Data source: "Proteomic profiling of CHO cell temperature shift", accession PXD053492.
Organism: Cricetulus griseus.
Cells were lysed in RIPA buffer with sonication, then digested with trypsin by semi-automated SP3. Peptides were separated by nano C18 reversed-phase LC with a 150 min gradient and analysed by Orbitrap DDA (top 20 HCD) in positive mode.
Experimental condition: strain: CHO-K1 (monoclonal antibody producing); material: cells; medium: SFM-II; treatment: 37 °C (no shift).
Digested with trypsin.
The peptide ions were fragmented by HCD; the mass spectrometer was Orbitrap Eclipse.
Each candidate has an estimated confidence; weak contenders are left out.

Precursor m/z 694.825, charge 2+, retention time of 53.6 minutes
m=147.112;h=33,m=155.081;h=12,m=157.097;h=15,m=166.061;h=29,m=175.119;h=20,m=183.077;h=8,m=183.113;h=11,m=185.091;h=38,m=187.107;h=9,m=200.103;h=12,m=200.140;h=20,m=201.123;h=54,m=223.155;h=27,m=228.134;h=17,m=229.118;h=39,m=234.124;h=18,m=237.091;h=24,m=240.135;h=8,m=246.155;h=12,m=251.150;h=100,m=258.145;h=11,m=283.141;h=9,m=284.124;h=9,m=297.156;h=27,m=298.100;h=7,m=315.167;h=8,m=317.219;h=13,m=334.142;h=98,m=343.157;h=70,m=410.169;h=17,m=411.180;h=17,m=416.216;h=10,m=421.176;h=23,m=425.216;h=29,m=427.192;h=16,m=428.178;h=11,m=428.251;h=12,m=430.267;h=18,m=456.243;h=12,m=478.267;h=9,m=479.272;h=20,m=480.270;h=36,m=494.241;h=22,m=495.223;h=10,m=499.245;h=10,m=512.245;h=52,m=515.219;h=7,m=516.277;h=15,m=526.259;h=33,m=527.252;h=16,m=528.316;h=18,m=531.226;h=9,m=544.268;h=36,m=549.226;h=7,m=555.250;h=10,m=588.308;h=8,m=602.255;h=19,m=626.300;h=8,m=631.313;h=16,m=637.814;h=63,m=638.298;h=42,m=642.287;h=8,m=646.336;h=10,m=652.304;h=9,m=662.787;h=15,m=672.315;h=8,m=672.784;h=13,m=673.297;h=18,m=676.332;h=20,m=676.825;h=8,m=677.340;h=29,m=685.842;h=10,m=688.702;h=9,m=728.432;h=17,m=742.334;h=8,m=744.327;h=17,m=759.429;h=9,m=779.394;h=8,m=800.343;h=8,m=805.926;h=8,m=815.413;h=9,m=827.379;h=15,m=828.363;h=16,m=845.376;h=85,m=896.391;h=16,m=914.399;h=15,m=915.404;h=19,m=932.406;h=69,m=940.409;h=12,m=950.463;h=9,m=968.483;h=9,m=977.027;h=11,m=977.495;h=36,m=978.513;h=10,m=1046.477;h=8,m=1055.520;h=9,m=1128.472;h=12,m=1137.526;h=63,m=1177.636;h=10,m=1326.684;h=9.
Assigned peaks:
ion	m/z
b2-NH3	183.077
b2	200.103
y2	237.091
b3-H2O	283.141
b3-NH3	284.124
int PAQ	297.156
y3	334.142
y4	421.176
int PAQQ	425.216
b5-H2O	427.192
b5-NH3	428.178
int PAQQS	512.245
a6	516.277
b6-H2O	526.259
b6-NH3	527.252
y5-H2O	531.226
b6	544.268
y5	549.226
y8-H2O	827.379
y8-NH3	828.363
y8	845.376
b10-H2O	950.463
b10	968.483
b11	1055.520
Best hit: QATSGVPAQQSPSM
Chance of being right: 0.90
Modified residues: none; Chemical formula: C56H93N17O22S; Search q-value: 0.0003